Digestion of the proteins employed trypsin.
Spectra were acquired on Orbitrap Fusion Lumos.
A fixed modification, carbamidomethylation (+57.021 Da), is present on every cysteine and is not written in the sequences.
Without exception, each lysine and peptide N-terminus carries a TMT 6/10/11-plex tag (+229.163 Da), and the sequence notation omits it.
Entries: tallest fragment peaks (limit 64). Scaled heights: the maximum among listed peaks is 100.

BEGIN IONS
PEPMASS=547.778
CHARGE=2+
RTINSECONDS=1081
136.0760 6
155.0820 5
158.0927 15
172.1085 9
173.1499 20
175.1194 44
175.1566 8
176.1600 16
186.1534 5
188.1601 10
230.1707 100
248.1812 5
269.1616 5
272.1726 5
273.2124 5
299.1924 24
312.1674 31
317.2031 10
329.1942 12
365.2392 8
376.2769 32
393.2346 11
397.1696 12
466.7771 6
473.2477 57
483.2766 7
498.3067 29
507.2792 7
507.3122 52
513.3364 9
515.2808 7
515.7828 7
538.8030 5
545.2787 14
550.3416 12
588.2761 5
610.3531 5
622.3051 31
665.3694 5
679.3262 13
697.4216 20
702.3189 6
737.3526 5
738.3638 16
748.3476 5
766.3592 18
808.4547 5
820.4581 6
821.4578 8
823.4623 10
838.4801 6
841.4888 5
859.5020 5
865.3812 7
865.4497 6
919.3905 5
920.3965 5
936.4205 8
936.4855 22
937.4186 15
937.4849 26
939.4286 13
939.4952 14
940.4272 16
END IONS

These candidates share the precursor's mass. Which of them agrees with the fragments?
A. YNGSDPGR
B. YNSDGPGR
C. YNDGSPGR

C, which is YNDGSPGR.

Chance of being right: 99%
Interpreted peaks:
- immonium Y, 136.0760
- y1-17, 158.0927
- y1, 175.1194
- tag ion, 230.1707
- y3-17, 312.1674
- y3, 329.1942
- a1, 365.2392
- b1, 393.2346
- y5, 473.2477
- b2, 507.2792
- y6, 588.2761
- b3, 622.3051
- b4, 679.3262
- y7, 702.3189
- a5, 738.3638
- b5-18, 748.3476
- b5, 766.3592